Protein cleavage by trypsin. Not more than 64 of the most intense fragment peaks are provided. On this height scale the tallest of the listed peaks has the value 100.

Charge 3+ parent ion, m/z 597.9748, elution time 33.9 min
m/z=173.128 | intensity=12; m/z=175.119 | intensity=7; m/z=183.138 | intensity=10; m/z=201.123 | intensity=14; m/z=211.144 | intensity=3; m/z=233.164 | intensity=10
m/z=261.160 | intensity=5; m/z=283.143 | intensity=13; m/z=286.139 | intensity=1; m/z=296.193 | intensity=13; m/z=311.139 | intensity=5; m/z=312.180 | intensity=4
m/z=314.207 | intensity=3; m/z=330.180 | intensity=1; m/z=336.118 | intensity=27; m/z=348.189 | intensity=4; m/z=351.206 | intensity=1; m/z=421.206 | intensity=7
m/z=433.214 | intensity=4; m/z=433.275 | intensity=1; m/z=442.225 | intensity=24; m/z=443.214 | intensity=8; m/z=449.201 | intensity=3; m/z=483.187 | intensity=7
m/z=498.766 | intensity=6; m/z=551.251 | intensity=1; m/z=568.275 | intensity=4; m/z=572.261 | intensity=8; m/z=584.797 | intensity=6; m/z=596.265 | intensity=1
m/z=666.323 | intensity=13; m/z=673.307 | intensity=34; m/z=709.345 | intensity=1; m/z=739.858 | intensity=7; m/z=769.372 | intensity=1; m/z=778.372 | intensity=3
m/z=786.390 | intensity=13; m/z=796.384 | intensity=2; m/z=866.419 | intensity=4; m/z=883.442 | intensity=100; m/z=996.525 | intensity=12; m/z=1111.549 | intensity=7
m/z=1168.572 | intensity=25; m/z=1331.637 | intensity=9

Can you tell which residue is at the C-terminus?
R, arginine.

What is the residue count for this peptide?
15 residues in total.

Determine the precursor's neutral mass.
M = (m/z − 1.00728) × 3 = 1790.903 Da.

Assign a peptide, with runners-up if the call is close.
LSLFYGDLPITEMHR
Confidence: 99%

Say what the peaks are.
175.119 -> y1, 312.180 -> y2, 443.214 -> y3, 572.261 -> y4, 673.307 -> y5, 786.390 -> y6, 883.442 -> y7, 442.225 -> y7^2+, 996.525 -> y8, 498.766 -> y8^2+, 1111.549 -> y9, 1168.572 -> y10, 584.797 -> y10^2+, 1331.637 -> y11, 666.323 -> y11^2+, 739.858 -> y12^2+, 201.123 -> b2, 314.207 -> b3, 796.384 -> b7, 769.372 -> y6-NH3, 866.419 -> y7-NH3, 433.214 -> y7-H2O^2+, 296.193 -> b3-H2O, 778.372 -> b7-H2O, 173.128 -> a2, 211.144 -> internal-LP, 233.164 -> internal-LF-CO, 261.160 -> internal-LF, 283.143 -> internal-FY-CO, 286.139 -> internal-GDL, 311.139 -> internal-FY, 330.180 -> internal-SLF-H2O, 336.118 -> internal-YGD, 348.189 -> internal-SLF, 449.201 -> internal-YGDL, 483.187 -> internal-FYGD

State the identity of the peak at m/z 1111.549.
m/z 1111.549 is y9: the last 9 residues (DLPITEMHR), charge 1+.

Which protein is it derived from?
Small ribosomal subunit protein uS4m (RPS4, Q31708), residues 75 to 89.

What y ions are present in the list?
y1, y2, y3, y4, y5, y6, y7, y8, y9, y10, y11 and y12.